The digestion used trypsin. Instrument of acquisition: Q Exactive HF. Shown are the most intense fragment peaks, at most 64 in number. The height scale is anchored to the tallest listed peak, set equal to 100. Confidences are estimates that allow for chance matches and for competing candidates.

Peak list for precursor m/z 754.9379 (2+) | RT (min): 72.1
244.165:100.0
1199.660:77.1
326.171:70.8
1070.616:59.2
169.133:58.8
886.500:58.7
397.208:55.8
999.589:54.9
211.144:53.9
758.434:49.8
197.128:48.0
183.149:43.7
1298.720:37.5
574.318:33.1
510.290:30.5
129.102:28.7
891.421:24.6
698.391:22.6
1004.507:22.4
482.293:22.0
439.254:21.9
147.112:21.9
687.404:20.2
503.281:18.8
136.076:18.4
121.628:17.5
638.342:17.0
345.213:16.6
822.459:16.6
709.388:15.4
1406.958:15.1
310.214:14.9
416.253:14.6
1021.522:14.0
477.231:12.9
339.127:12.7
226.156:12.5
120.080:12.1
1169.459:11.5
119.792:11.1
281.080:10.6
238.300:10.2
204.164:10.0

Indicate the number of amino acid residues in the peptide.
15 amino acid residues.

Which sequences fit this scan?
1. IPVEALQALASATPK | 0.99

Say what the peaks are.
| m/z | ion |
|---|---|
| 129.102 | y1-H2O |
| 147.112 | y1 |
| 169.133 | internal-PV-CO |
| 183.149 | a2 |
| 197.128 | internal-PV |
| 211.144 | b2 |
| 226.156 | y2-H2O |
| 244.165 | y2 |
| 310.214 | b3 |
| 326.171 | internal-PVE |
| 345.213 | y3 |
| 397.208 | internal-PVEA |
| 416.253 | y4 |
| 439.254 | b4 |
| 482.293 | a5 |
| 503.281 | y5 |
| 510.290 | b5 |
| 574.318 | y6 |
| 687.404 | y7 |
| 698.391 | y14²⁺ |
| 758.434 | y8 |
| 822.459 | b8 |
| 886.500 | y9 |
| 999.589 | y10 |
| 1070.616 | y11 |
| 1199.660 | y12 |
| 1298.720 | y13 |

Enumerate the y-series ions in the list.
y1, y2, y3, y4, y5, y6, y7, y8, y9, y10, y11, y12, y13 and y14.

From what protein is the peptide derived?
Dipeptidyl peptidase 3 (ASPBRDRAFT_44409, A0A1L9UIK4), residues 121 to 135.